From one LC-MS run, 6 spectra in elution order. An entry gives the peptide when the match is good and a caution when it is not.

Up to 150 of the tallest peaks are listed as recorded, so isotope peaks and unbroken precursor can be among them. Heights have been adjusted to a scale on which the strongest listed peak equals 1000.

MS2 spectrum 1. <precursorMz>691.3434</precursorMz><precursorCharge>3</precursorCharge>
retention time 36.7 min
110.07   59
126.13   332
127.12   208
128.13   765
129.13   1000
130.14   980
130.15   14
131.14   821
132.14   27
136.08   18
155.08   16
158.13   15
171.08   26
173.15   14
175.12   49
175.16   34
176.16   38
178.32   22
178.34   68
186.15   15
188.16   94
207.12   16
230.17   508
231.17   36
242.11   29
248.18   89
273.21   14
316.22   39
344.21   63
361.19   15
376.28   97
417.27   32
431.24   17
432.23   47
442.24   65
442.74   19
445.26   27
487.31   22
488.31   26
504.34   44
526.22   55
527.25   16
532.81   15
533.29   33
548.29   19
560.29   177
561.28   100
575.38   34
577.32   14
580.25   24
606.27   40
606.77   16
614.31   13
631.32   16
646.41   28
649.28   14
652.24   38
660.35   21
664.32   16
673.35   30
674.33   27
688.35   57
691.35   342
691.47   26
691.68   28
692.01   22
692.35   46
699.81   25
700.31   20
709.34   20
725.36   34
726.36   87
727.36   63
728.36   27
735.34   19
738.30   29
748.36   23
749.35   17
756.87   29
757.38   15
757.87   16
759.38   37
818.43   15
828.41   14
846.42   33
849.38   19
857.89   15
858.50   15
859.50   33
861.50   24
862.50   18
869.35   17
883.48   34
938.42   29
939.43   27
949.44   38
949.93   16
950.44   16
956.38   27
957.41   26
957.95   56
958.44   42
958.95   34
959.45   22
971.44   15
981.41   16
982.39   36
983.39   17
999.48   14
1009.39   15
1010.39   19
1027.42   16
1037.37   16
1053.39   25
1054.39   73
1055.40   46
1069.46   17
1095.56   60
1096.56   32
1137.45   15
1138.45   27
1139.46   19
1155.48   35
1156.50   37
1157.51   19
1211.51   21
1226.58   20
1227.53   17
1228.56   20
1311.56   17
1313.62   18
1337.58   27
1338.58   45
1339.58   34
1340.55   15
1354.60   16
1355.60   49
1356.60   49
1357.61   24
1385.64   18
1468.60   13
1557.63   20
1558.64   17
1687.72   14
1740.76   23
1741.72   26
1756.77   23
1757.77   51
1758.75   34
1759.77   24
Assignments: reporter = 126.13; reporter = 127.12; reporter = 128.13; reporter = 129.13; reporter = 130.14; reporter = 131.14; reporter+i = 132.14; intact tag = 230.17; intact tag+i = 231.17; a1 = 316.22; b1 = 344.21; y1 = 376.28; a2 = 417.27; b2 = 445.26; y2-17 = 487.31; y2 = 504.34; y8^2 = 548.29; b3 = 560.29; y3 = 575.38; y4 = 646.41; a4 = 660.35; b4 = 688.35; y12-17^2 = 748.36; y12^2 = 756.87; b5 = 759.38; b6-18 = 828.41; b6 = 846.42; y6 = 861.50; y6+i = 862.50; y8 = 1095.56; y8+i = 1096.56; b9 = 1211.51; y10 = 1313.62
Candidate peptides:
#1 (tmt)-NTDQASMPDNTAAQK(tmt), carrying a sodium ion in place of a proton (+21.982 Da) at an undetermined site (confidence 0.90)

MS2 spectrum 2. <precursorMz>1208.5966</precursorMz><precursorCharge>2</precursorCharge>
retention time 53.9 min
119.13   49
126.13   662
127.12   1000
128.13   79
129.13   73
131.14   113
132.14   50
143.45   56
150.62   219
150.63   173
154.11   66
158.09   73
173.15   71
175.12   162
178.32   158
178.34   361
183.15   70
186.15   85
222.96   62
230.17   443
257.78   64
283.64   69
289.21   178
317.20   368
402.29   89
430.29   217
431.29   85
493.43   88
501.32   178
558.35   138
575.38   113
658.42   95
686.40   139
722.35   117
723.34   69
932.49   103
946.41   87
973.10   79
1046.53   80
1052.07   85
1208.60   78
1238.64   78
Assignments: reporter = 126.13; reporter = 127.12; reporter = 128.13; reporter = 129.13; reporter = 131.14; y1-17 = 158.09; y1 = 175.12; intact tag = 230.17; a1 = 289.21; b1 = 317.20; a2 = 402.29; b2 = 430.29; b2+i = 431.29; b3 = 501.32; b4 = 558.35; a5 = 658.42; b5 = 686.40; y8 = 722.35; y10 = 932.49; y11 = 1046.53
Candidate peptides:
#1 (tmt)-SLAGQYSC(cam)TATNPIGSASSSAR isolated at M+1 (confidence 0.90)

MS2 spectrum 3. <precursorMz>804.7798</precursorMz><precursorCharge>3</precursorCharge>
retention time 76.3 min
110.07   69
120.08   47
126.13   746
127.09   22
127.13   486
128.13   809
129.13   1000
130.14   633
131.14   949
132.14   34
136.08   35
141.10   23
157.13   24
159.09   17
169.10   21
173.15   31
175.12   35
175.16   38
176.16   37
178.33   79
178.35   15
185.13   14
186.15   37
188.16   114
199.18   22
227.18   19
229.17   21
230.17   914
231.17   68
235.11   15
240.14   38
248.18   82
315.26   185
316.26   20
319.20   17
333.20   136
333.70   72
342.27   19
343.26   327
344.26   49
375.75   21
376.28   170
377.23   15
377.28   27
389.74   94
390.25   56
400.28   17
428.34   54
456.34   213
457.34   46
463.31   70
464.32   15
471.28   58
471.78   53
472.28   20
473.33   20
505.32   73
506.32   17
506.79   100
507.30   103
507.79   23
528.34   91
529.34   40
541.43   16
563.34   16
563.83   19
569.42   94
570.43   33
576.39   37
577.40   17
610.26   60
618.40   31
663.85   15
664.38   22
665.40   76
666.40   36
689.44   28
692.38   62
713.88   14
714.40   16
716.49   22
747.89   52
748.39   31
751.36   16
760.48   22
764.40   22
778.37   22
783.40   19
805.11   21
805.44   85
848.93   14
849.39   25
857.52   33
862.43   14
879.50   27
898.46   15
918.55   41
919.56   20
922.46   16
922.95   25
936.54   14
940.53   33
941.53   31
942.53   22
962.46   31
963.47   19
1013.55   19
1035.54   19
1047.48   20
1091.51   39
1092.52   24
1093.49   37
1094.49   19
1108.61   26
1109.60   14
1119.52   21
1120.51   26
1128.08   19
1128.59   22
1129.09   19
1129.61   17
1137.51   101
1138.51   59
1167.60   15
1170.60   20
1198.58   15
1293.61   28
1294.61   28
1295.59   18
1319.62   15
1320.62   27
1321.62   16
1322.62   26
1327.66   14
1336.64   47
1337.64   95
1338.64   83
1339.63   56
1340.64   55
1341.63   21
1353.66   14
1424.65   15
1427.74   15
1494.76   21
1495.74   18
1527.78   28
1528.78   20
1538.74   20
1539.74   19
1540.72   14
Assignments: no assignments
Candidate peptides: no peptide assigned

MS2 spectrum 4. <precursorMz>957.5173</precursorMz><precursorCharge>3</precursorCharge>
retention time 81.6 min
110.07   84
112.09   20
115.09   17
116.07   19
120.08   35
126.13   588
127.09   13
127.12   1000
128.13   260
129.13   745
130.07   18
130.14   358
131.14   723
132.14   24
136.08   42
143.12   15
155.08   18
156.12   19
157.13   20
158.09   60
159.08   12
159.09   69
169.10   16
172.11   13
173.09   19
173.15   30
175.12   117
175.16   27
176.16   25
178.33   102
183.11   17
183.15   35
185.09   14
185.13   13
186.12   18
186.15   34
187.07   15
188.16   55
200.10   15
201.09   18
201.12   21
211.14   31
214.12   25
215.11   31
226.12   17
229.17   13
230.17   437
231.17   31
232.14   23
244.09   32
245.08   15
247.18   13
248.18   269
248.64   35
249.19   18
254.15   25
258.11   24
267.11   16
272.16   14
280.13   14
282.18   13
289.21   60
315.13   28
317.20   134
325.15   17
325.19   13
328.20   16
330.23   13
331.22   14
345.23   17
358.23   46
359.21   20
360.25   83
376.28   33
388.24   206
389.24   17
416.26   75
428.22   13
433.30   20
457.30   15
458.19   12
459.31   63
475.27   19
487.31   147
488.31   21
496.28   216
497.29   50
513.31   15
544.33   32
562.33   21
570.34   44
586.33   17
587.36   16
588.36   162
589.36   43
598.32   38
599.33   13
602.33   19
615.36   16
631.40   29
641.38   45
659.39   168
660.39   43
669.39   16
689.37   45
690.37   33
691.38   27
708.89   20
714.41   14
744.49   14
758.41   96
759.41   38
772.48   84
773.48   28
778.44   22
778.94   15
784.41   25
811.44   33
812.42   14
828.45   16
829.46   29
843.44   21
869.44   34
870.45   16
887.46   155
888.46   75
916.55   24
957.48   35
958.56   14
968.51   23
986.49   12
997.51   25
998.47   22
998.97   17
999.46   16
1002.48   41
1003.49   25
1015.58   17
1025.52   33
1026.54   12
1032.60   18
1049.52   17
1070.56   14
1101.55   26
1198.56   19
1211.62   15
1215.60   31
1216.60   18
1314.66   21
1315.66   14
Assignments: no assignments
Candidate peptides: no reliable match

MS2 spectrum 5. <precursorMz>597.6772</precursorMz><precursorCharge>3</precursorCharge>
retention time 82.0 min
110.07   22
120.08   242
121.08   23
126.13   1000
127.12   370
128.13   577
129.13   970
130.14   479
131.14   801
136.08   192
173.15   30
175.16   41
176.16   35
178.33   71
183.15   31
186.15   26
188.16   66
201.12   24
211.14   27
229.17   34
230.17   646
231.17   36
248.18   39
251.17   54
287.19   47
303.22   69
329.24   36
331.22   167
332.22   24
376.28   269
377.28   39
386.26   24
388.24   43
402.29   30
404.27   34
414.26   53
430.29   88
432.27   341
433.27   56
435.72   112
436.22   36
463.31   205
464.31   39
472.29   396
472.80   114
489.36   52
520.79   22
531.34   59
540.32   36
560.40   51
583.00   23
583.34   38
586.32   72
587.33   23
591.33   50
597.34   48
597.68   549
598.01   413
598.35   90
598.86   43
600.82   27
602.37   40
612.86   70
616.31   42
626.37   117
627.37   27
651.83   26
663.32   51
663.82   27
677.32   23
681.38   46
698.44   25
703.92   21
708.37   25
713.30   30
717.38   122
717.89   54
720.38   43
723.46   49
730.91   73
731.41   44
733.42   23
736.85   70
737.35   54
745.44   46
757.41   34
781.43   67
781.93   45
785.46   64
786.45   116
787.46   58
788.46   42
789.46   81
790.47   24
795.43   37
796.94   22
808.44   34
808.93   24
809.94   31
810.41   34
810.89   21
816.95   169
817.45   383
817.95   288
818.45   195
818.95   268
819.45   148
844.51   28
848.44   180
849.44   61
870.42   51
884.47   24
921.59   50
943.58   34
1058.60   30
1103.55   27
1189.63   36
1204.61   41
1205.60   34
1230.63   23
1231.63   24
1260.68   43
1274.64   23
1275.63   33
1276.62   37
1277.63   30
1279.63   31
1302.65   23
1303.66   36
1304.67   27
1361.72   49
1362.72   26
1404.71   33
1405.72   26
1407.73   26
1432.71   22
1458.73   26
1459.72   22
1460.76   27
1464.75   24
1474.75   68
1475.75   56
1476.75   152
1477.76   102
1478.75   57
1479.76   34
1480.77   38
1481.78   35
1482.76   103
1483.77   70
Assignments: no assignments
Candidate peptides: none found

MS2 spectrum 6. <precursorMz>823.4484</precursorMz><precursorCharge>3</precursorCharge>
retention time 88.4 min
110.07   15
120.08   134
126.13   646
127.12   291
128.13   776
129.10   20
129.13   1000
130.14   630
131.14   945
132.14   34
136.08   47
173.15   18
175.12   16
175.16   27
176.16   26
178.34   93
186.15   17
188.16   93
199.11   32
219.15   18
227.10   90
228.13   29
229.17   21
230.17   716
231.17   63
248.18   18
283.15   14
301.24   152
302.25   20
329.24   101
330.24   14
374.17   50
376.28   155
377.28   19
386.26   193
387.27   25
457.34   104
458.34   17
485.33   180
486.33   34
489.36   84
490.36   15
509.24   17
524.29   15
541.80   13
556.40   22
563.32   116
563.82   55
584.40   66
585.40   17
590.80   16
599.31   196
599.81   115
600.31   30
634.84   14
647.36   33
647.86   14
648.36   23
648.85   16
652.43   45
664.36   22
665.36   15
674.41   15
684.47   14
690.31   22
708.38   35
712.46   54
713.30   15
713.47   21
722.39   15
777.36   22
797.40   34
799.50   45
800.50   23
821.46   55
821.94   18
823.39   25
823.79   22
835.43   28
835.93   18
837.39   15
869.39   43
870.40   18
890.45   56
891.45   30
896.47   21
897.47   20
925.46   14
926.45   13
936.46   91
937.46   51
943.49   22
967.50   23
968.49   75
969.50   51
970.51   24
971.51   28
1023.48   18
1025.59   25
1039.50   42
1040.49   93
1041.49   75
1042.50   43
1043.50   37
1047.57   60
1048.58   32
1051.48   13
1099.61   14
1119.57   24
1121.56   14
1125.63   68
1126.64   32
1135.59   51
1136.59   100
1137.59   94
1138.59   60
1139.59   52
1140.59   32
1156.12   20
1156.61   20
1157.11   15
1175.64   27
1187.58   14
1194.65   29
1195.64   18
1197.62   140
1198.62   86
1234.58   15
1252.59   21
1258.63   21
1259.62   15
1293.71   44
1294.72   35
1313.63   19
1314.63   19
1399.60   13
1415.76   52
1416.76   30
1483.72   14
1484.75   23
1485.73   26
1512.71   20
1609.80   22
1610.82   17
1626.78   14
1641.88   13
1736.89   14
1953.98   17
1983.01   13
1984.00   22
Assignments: F immonium = 120.08; reporter = 126.13; reporter = 127.12; reporter = 128.13; reporter = 129.13; reporter = 130.14; reporter = 131.14; reporter+i = 132.14; Y immonium = 136.08; intact tag = 230.17; intact tag+i = 231.17; a1 = 301.24; a1+i = 302.25; b1 = 329.24; b1+i = 330.24; y1 = 376.28; y1+i = 377.28; b2 = 386.26; b2+i = 387.27; a3 = 457.34; a3+i = 458.34; b3 = 485.33; b3+i = 486.33; y2 = 489.36; y2+i = 490.36; a4 = 556.40; b4 = 584.40; b4+i = 585.40; y8^2 = 647.36; y8^2+i = 647.86; y3 = 652.43; a5 = 684.47; b5 = 712.46; b5+i = 713.47; y4 = 799.50; y4+i = 800.50; y6 = 1047.57; y6+i = 1048.58; b9 = 1175.64; y7 = 1194.65; y7+i = 1195.64; y8 = 1293.71; y8+i = 1294.72
Candidate peptides:
#1 (tmt)-VGVVQFSNDVFPEFYLK(tmt) and a sodium ion in place of a proton (+21.982 Da), position not fixed by the fragments (confidence 0.90)

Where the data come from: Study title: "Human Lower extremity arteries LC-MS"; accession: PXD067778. In terms of species, the sample is from Homo sapiens. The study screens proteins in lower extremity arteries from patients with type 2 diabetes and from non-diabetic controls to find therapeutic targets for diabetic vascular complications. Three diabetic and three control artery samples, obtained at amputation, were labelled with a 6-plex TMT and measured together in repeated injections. Sample details: material: lower extremity artery. Proteolysis: trypsin. Instrument used: TripleTOF 5600. Fragmentation used: HCD.